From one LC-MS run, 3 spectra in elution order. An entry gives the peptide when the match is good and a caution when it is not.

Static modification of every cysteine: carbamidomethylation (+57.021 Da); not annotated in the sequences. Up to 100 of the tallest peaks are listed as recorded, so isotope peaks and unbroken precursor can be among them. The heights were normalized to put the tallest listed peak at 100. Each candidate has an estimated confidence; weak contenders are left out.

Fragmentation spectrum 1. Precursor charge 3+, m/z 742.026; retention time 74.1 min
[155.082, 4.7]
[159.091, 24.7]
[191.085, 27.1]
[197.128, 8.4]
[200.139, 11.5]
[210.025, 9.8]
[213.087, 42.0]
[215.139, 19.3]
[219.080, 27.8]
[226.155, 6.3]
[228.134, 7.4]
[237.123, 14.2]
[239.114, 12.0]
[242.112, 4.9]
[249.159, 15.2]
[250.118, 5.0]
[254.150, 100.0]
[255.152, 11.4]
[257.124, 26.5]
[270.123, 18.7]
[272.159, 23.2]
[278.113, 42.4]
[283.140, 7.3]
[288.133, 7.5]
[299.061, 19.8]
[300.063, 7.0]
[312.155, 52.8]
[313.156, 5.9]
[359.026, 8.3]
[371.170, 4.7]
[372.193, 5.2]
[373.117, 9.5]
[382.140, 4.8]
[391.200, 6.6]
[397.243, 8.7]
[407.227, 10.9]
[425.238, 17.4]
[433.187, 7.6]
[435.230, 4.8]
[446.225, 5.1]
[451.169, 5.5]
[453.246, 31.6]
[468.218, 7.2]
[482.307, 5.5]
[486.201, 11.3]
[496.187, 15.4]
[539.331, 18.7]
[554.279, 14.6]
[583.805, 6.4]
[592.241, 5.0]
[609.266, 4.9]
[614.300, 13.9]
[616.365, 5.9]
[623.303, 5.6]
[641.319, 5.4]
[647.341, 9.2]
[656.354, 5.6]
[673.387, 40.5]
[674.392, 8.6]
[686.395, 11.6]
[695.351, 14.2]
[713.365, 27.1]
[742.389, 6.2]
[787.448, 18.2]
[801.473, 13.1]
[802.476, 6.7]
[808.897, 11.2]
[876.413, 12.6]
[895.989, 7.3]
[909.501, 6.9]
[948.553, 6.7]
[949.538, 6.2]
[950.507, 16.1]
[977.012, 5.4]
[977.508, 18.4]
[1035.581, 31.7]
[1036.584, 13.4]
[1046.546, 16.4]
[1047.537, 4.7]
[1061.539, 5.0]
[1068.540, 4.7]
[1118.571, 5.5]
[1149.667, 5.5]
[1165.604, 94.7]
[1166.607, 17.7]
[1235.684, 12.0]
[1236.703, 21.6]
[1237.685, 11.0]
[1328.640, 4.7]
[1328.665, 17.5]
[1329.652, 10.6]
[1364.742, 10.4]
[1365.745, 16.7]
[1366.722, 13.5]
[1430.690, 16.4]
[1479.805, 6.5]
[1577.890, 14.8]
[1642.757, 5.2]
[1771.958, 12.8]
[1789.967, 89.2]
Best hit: SMYNIWTYPCDLKVPVHT - near certain, 99%
Explained intensity: 25% | Cleavages seen: 10 of 17 | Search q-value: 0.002 | Termini: one end was not made by the enzyme
Peak labels:
y2 257.124
y4 453.246
y7++ 397.243
y9 1068.540
y10 1165.604
y11 1328.665
b2 219.080
b3 382.140
b4 496.187
b5 609.266
y2-H2O 239.114
y4-H2O 435.230
b5-NH3 592.241
a2 191.085
int. PCD 373.117
int. YNI 391.200
int. PCDL 486.201
int. PCDLKV 713.365
W immonium 159.091
y10 isotope 1166.607

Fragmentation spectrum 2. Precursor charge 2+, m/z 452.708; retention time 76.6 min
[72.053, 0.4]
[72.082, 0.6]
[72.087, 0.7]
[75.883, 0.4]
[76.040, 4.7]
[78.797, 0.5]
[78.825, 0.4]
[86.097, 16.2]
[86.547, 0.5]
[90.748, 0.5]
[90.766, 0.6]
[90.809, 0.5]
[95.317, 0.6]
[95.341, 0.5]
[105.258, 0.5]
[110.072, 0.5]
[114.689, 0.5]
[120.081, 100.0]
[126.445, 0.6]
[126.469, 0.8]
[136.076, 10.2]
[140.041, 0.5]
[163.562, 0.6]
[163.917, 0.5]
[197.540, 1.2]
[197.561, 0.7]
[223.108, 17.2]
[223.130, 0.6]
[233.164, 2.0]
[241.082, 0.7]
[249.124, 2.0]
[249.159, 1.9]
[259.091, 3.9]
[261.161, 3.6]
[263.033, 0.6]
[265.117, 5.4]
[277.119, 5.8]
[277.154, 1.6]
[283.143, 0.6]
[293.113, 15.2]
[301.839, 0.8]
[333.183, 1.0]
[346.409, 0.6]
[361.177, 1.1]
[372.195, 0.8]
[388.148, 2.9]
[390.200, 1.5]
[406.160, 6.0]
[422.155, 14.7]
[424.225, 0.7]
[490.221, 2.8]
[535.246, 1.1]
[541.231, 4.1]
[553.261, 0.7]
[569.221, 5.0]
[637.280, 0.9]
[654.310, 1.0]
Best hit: YEEFLFG - very likely, 95%
Explained intensity: 89% | Cleavages seen: 5 of 6 | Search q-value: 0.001 | Termini: one end was not made by the enzyme
Peak labels:
y1 76.040
y2 223.108
b2 293.113
b3 422.155
b4 569.221
a2 265.117
a4 541.231
int. FL-CO 233.164
int. EE-H2O 241.082
int. EF-CO 249.124
int. EE 259.091
int. FL 261.161
int. EF 277.119
int. EFL-H2O 372.195
int. EEF-H2O 388.148
int. EFL 390.200
int. EEF 406.160
L/I immonium 86.097
F immonium 120.081
Y immonium 136.076

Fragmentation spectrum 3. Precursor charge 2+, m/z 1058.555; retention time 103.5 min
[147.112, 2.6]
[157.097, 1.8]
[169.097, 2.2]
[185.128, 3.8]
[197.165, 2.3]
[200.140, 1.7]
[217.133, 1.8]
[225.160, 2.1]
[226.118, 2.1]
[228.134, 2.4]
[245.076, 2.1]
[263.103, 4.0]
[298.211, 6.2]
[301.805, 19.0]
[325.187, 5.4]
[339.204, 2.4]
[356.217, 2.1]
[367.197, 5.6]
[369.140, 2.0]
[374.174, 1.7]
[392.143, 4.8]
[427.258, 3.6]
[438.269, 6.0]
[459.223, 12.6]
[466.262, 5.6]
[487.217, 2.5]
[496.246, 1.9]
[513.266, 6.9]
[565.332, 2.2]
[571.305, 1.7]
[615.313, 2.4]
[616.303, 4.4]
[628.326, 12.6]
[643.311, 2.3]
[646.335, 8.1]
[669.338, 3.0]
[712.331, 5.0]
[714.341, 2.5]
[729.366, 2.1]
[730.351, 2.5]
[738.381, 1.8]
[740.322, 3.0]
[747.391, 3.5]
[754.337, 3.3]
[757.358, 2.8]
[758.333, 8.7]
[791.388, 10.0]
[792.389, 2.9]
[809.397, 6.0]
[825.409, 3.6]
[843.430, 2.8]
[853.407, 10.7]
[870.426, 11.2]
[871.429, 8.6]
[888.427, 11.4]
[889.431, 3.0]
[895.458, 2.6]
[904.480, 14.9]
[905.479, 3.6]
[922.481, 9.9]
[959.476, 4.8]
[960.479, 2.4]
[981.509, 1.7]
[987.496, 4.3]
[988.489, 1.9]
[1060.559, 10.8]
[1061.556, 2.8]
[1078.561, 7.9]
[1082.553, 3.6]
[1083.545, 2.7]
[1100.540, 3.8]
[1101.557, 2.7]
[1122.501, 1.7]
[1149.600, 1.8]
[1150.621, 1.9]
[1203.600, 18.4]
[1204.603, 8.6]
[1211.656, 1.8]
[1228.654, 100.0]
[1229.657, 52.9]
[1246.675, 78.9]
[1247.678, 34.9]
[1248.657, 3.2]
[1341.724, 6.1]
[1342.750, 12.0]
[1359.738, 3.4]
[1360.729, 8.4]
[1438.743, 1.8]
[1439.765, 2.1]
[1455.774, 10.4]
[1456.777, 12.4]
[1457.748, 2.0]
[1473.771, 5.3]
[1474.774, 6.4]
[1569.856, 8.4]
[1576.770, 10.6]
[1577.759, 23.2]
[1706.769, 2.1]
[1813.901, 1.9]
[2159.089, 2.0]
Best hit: GVFD(-h2o)ELNLPAGVLYGDDVLK - long shot, 35%; or GVFDELNLPAGVLYGDD(-h2o)VLK - long shot, 20%; or GVFDELNLPAGVLYGD(-h2o)DVLK - long shot, 10%
Peak labels (top candidate):
y1 147.112
y6 646.335
y7 809.397
y8 922.481
y10 1078.561
y11 1149.600
y12 1246.675
y13 1359.738
y14 1473.771
b2 157.097
b6 643.311
b7 757.358
b8 870.426
y5-H2O 571.305
y6-H2O 628.326
y7-H2O 791.388
y8-H2O 904.480
y10-H2O 1060.559
y12-H2O 1228.654
y12-NH3++ 615.313
y13-H2O 1341.724
y13-NH3 1342.750
y14-H2O 1455.774
y14-NH3 1456.777
y15-NH3 1569.856
b7-NH3 740.322
b8-NH3 853.407
int. PA 169.097
int. PAG 226.118
int. LN 228.134
int. LNLP 438.269
int. FD(-h2o)EL 487.217
y7-H2O isotope 792.389
b8 isotope 871.429
y8-H2O isotope 905.479
y10-H2O isotope 1061.556
y12-H2O isotope 1229.657
y12 isotope 1247.678
y14 isotope 1474.774

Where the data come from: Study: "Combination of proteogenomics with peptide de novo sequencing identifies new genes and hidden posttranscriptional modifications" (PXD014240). The biological material was derived from Sordaria macrospora. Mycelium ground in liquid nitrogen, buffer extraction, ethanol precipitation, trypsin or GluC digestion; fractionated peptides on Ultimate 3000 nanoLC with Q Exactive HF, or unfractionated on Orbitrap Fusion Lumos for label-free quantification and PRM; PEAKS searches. Experimental condition: strain: R19027 (wild type); genotype: wild type; genome: PRJNA391581; material: mycelium; time: 7 days; medium: BMM liquid medium; method: trypsin digestion, pH 8. Cleaved with trypsin.